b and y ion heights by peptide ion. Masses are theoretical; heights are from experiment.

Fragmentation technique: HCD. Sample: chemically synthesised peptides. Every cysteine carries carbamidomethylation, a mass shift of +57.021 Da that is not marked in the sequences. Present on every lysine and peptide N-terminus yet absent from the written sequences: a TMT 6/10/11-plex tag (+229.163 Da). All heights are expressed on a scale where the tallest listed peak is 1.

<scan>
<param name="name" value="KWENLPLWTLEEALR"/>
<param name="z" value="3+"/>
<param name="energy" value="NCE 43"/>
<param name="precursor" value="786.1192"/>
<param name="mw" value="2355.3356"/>
<mz_array>175.119 288.203 294.218 359.240 387.257 451.779 488.283 508.800 565.342 587.428 613.869 617.325 670.411 730.409 763.450 773.507 813.974 831.457 902.550 999.559 1016.593 1017.536 1129.677 1130.620 1227.673 1340.757 1454.800</mz_array>
<intensity_array>0.280 0.040 0.120 0.160 0.060 0.510 0.160 1.000 0.370 0.120 0.130 0.080 0.190 0.120 0.020 0.030 0.030 0.240 0.060 0.020 0.220 0.270 0.070 0.130 0.310 0.030 0.030</intensity_array>
<ion>"y(1)" "y(2)" "b(1)^2" "y(3)" "b(2)^2" "b(3)^2" "y(4)" "b(4)^2" "b(5)^2" "b(1)" "b(6)^2" "y(5)" "b(7)^2" "y(6)" "b(8)^2" "b(2)" "b(9)^2" "y(7)" "b(3)" "b(12)^2" "b(4)" "y(8)" "b(5)" "y(9)" "y(10)" "y(11)" "y(12)"</ion>
</scan>

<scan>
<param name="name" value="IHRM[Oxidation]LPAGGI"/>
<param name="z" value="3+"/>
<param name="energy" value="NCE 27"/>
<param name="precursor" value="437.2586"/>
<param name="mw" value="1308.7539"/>
<mz_array>132.102 189.123 246.145 343.254 392.228 414.235 448.771 497.297 532.815 561.326 589.837</mz_array>
<intensity_array>0.210 0.150 0.030 0.010 0.020 0.020 0.190 0.030 0.220 0.480 1.000</intensity_array>
<ion>"y(1)" "y(2)" "y(3)" "b(1)" "b(4)^2" "y(5)" "b(5)^2" "b(6)^2" "b(7)^2" "b(8)^2" "b(9)^2"</ion>
</scan>

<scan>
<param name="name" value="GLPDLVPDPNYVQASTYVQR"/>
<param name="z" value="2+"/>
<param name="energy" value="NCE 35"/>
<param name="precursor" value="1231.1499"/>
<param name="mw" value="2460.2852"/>
<mz_array>175.119 287.192 303.178 400.276 402.246 497.328 565.309 612.355 666.357 725.440 753.389 824.508 952.485 1036.588 1051.553 1214.616 1425.712 1540.739 1637.792 1736.860 1849.944</mz_array>
<intensity_array>0.060 0.260 0.020 0.480 0.020 0.010 0.020 0.670 0.020 0.440 0.030 0.430 0.050 0.260 0.040 0.030 1.000 0.020 0.260 0.030 0.040</intensity_array>
<ion>"y(1)" "b(1)" "y(2)" "b(2)" "y(3)" "b(3)" "y(4)" "b(4)" "y(5)" "b(5)" "y(6)" "b(6)" "y(8)" "b(8)" "y(9)" "y(10)" "y(12)" "y(13)" "y(14)" "y(15)" "y(16)"</ion>
</scan>

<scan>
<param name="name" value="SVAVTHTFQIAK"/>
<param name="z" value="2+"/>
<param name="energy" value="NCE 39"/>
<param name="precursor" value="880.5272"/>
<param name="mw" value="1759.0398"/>
<mz_array>317.202 376.276 416.271 447.313 487.308 560.397 586.376 600.832 687.424 688.456 824.483 835.524 925.530 936.572 1072.599 1073.630 1174.678 1200.657 1344.784</mz_array>
<intensity_array>0.490 0.740 0.480 0.520 1.000 0.290 0.730 0.130 0.460 0.260 0.120 0.330 0.130 0.390 0.110 0.190 0.220 0.150 0.100</intensity_array>
<ion>"b(1)" "y(1)" "b(2)" "y(2)" "b(3)" "y(3)" "b(4)" "b(9)^2" "b(5)" "y(4)" "b(6)" "y(5)" "b(7)" "y(6)" "b(8)" "y(7)" "y(8)" "b(9)" "y(10)"</ion>
</scan>

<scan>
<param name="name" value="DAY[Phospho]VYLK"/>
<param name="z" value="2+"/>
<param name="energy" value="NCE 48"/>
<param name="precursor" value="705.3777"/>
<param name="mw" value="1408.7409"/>
<mz_array>345.197 376.276 416.234 489.360 652.423 659.264 751.492 758.332 921.396 1034.480</mz_array>
<intensity_array>1.000 0.540 0.700 0.240 0.160 0.620 0.040 0.150 0.050 0.010</intensity_array>
<ion>"b(1)" "y(1)" "b(2)" "y(2)" "y(3)" "b(3)" "y(4)" "b(4)" "b(5)" "b(6)"</ion>
</scan>

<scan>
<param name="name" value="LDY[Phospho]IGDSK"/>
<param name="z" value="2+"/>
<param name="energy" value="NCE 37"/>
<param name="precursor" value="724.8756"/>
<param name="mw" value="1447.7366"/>
<mz_array>343.254 376.276 458.281 463.308 578.335 635.356 701.311 748.440 814.395 871.416 986.443 991.470 1073.475 1106.497</mz_array>
<intensity_array>0.280 0.190 0.680 1.000 0.070 0.270 0.210 0.110 0.100 0.050 0.320 0.110 0.020 0.090</intensity_array>
<ion>"b(1)" "y(1)" "b(2)" "y(2)" "y(3)" "y(4)" "b(3)" "y(5)" "b(4)" "b(5)" "b(6)" "y(6)" "b(7)" "y(7)"</ion>
</scan>

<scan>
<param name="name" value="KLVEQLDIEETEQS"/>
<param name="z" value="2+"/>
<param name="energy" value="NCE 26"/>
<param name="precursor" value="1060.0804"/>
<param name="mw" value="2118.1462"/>
<mz_array>234.108 363.151 464.199 587.428 593.241 642.900 699.442 700.512 722.284 763.963 799.581 828.485 835.368 879.008 928.623 943.530 1007.559 1056.682 1063.479 1169.766 1284.793 1397.877 1526.919 1655.962 1757.010 1886.052</mz_array>
<intensity_array>0.230 0.060 0.090 0.100 0.050 0.890 0.460 0.070 0.050 0.700 0.140 1.000 0.040 0.630 0.130 0.850 0.770 0.100 0.010 0.120 0.190 0.130 0.090 0.070 0.020 0.020</intensity_array>
<ion>"y(2)" "y(3)" "y(4)" "b(1)" "y(5)" "b(7)^2" "b(8)^2" "b(2)" "y(6)" "b(9)^2" "b(3)" "b(10)^2" "y(7)" "b(11)^2" "b(4)" "b(12)^2" "b(13)^2" "b(5)" "y(9)" "b(6)" "b(7)" "b(8)" "b(9)" "b(10)" "b(11)" "b(12)"</ion>
</scan>

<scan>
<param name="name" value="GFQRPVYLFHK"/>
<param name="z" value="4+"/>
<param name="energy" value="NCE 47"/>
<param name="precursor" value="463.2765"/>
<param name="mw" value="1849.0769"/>
<mz_array>257.171 287.192 330.705 359.714 376.276 378.229 408.240 434.260 457.774 513.335 539.306 562.319 595.848 660.403 718.420 914.541 1077.604 1190.688</mz_array>
<intensity_array>0.290 0.160 0.040 0.280 1.000 0.010 0.120 0.230 0.260 0.310 0.210 0.130 0.050 0.070 0.020 0.030 0.020 0.010</intensity_array>
<ion>"y(2)^2" "b(1)" "y(3)^2" "b(4)^2" "y(1)" "y(7)^3" "b(5)^2" "b(2)" "b(6)^2" "y(2)" "b(7)^2" "b(3)" "b(8)^2" "y(3)" "b(4)" "b(6)" "b(7)" "b(8)"</ion>
</scan>

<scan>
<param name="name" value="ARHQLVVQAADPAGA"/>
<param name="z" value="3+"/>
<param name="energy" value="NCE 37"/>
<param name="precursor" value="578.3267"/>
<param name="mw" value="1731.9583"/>
<mz_array>147.076 218.114 301.207 315.166 361.717 418.259 430.193 457.308 467.793 517.327 581.356 594.367 616.875 652.393 709.907 722.426 934.578 1033.647</mz_array>
<intensity_array>0.100 0.040 0.050 0.220 0.030 0.120 0.020 0.020 0.300 0.310 0.640 0.020 0.390 0.180 1.000 0.010 0.030 0.040</intensity_array>
<ion>"y(2)" "y(3)" "b(1)" "y(4)" "b(4)^2" "b(5)^2" "y(5)" "b(2)" "b(6)^2" "b(7)^2" "b(8)^2" "b(3)" "b(9)^2" "b(10)^2" "b(11)^2" "b(4)" "b(6)" "b(7)"</ion>
</scan>

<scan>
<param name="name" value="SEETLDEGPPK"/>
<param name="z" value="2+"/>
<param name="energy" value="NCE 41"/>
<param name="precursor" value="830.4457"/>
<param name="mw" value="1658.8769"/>
<mz_array>317.202 376.276 446.245 473.328 570.381 575.287 627.403 756.445 789.419 871.472 904.446 984.556 1033.489 1085.604 1090.510 1187.563 1214.647</mz_array>
<intensity_array>0.290 0.570 0.410 0.420 0.700 0.550 0.770 0.330 0.270 0.170 1.000 0.060 0.300 0.080 0.330 0.020 0.030</intensity_array>
<ion>"b(1)" "y(1)" "b(2)" "y(2)" "y(3)" "b(3)" "y(4)" "y(5)" "b(5)" "y(6)" "b(6)" "y(7)" "b(7)" "y(8)" "b(8)" "b(9)" "y(9)"</ion>
</scan>

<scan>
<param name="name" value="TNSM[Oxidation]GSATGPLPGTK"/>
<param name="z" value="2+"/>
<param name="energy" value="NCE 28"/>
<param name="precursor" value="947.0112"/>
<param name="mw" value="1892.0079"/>
<mz_array>331.218 376.276 445.261 477.323 532.293 534.345 631.398 679.328 736.350 823.382 841.534 894.419 898.556 995.467 999.604 1052.488 1070.641 1157.673 1214.694 1262.625 1361.730 1517.747</mz_array>
<intensity_array>0.080 0.200 0.070 0.080 0.080 0.040 1.000 0.060 0.020 0.070 0.160 0.090 0.280 0.130 0.170 0.080 0.060 0.030 0.070 0.320 0.030 0.030</intensity_array>
<ion>"b(1)" "y(1)" "b(2)" "y(2)" "b(3)" "y(3)" "y(4)" "b(4)" "b(5)" "b(6)" "y(6)" "b(7)" "y(7)" "b(8)" "y(8)" "b(9)" "y(9)" "y(10)" "y(11)" "b(11)" "y(12)" "b(14)"</ion>
</scan>

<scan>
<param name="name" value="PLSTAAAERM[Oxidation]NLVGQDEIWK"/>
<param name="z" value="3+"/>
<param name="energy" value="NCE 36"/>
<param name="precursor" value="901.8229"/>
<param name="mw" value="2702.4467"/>
<mz_array>376.276 440.307 527.339 562.355 563.825 628.387 675.439 699.424 770.461 800.440 804.482 841.498 892.980 919.509 950.493 970.541 1015.015 1104.589 1132.581 1203.657 1273.677 1430.784</mz_array>
<intensity_array>1.000 0.250 0.177 0.574 0.162 0.132 0.250 0.177 0.265 0.059 0.456 0.265 0.221 0.221 0.118 0.294 0.118 0.456 0.191 0.177 0.265 0.074</intensity_array>
<ion>"y(1)" "b(2)" "b(3)" "y(2)" "b(9)^2" "b(4)" "y(3)" "b(5)" "b(6)" "b(13)^2" "y(4)" "b(7)" "b(15)^2" "y(5)" "b(16)^2" "b(8)" "b(17)^2" "y(7)" "y(18)^2" "y(8)" "b(10)" "y(10)"</ion>
</scan>

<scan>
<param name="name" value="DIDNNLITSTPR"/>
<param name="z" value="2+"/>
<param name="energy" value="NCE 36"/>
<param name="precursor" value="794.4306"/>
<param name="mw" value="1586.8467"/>
<mz_array>175.119 272.172 345.197 373.219 458.281 460.251 561.299 573.308 674.383 687.351 787.467 801.394 901.510 914.478 1015.553 1027.562 1128.610 1130.580 1215.642 1243.664 1316.690</mz_array>
<intensity_array>0.192 0.384 0.959 0.096 0.233 0.151 0.288 1.000 0.192 0.288 0.164 0.973 0.137 0.918 0.945 0.384 0.123 0.397 0.068 0.493 0.041</intensity_array>
<ion>"y(1)" "y(2)" "b(1)" "y(3)" "b(2)" "y(4)" "y(5)" "b(3)" "y(6)" "b(4)" "y(7)" "b(5)" "y(8)" "b(6)" "y(9)" "b(7)" "b(8)" "y(10)" "b(9)" "y(11)" "b(10)"</ion>
</scan>